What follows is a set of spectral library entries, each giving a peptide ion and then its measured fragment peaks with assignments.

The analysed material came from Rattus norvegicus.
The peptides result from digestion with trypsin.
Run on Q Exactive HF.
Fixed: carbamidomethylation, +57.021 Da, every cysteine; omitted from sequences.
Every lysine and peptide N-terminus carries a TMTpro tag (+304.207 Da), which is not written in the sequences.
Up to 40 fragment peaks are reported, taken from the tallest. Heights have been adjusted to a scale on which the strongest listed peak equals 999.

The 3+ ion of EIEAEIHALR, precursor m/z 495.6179
BEGIN PEAKS
[110.0712,650] imm. H
[158.0923,55] y1-NH3
[166.0611,64]
[175.1188,350] y1
[181.1085,54] internal-HA-CO
[201.0868,84] internal-EA
[209.1032,172] internal-HA
[248.6531,408] y4(2+)
[251.1494,72] internal-IH
[288.2032,128] y2
[304.1767,51]
[305.2144,80] whole tag
[322.1897,136] internal-IHA
[342.2141,50] y3-NH3
[359.2402,655] y3
[406.2617,85] a1
[434.2569,999] b1
[451.2295,55] internal-AEIH
[479.2721,144] y4-NH3
[519.3460,126] a2
[547.3411,718] b2
[609.3828,368] y5
[648.3885,105] a3
[676.3836,973] b3
[721.4190,109]
[738.4252,126] y6
[739.4286,241]
[747.4209,245] b4
[748.4232,368]
[809.4620,156] y7
[810.4652,341]
[849.4708,90]
[876.4630,278] b5
[877.4659,502]
[921.4957,73]
[938.5055,73] y8
[939.5076,259]
[990.5500,67]
[1052.5916,213]
[1181.6375,55]
END PEAKS
Match confidence: 99%

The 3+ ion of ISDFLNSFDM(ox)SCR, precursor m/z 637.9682
BEGIN PEAKS
[110.0712,30]
[120.0807,695] imm. F
[175.1189,62] y1
[202.0823,30] internal-NS
[207.1128,58]
[228.1343,30] internal-LN
[304.1292,28]
[305.2145,39] whole tag
[318.1230,30] y2-NH3
[323.2251,43]
[335.1496,40] y2
[390.3036,40] a1
[418.2985,155] b1
[422.1816,80] y3
[451.3201,36]
[505.2188,185] y4-CH4SO
[505.3303,47] b2
[569.2173,93] y4
[619.3547,49]
[620.2459,241] y5-CH4SO
[620.3574,999] b3
[684.2441,208] y5
[687.4726,32]
[739.4313,170] a4
[766.4236,38]
[767.3159,162] y6-CH4SO
[767.4258,825] b4
[831.3124,127] y6
[852.5152,39] a5
[854.3459,212] y7-CH4SO
[880.5098,169] b5
[918.3447,111] y7
[950.3787,42]
[951.3633,152]
[968.3893,300] y8-CH4SO
[994.5520,33] b6
[1015.3615,69] y8-NH3
[1032.3875,123] y8
[1064.4467,31]
[1274.8326,68]
END PEAKS
Match confidence: 99%